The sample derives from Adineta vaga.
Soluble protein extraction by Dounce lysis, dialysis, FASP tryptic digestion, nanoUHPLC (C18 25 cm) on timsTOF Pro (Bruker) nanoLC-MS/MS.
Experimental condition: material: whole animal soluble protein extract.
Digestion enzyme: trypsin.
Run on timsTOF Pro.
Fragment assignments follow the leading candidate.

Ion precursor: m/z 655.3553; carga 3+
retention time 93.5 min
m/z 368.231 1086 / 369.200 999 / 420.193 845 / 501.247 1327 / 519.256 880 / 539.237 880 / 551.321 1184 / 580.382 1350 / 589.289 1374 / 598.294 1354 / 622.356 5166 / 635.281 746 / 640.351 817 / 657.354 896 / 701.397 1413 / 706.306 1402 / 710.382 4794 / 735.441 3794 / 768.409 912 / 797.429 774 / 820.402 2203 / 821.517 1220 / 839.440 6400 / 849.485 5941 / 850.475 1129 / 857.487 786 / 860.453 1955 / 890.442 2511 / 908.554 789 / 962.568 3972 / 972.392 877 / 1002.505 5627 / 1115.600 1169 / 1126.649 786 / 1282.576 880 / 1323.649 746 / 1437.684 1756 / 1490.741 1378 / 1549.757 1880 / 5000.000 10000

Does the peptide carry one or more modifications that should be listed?
No.

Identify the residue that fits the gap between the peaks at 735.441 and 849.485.
The gap amounts to 114.044; the matching residue is asparagine (N) at residue mass 114.043.

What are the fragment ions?
839.44: b7
849.49: y7
1002.51: b8
622.36: y5
962.57: y8
735.44: y6
598.29: b5
501.25: b4
551.32: y4
1115.60: b9
519.26: int. QYLN

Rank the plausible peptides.
#1 AKWDPLQYLNLAQYLK: 0.90